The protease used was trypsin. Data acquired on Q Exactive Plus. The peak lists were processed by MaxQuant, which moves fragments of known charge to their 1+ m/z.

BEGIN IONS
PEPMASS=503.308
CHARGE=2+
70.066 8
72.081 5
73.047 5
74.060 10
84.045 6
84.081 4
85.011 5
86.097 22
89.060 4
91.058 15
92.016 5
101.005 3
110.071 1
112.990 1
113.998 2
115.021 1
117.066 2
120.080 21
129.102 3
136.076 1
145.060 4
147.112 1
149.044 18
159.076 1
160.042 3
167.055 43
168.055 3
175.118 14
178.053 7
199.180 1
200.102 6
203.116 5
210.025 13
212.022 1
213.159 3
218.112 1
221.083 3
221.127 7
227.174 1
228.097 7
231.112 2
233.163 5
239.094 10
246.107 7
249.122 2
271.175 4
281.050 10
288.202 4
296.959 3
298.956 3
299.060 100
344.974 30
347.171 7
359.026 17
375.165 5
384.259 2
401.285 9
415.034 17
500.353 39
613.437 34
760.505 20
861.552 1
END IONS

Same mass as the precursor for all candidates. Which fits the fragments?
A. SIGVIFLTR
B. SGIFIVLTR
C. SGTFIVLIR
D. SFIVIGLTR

Option C, SGTFIVLIR.

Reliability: 99%
Matched peaks: 175.12 = y1, 288.20 = y2, 401.29 = y3, 500.35 = y4, 613.44 = y5, 760.51 = y6, 861.55 = y7, 145.06 = b2, 246.11 = b3, 271.18 = y2-NH3, 384.26 = y3-NH3, 228.10 = b3-H2O, 375.17 = b4-H2O, 117.07 = a2, 218.11 = a3, 72.08 = imm V, 74.06 = imm T, 86.10 = imm L/I, 120.08 = imm F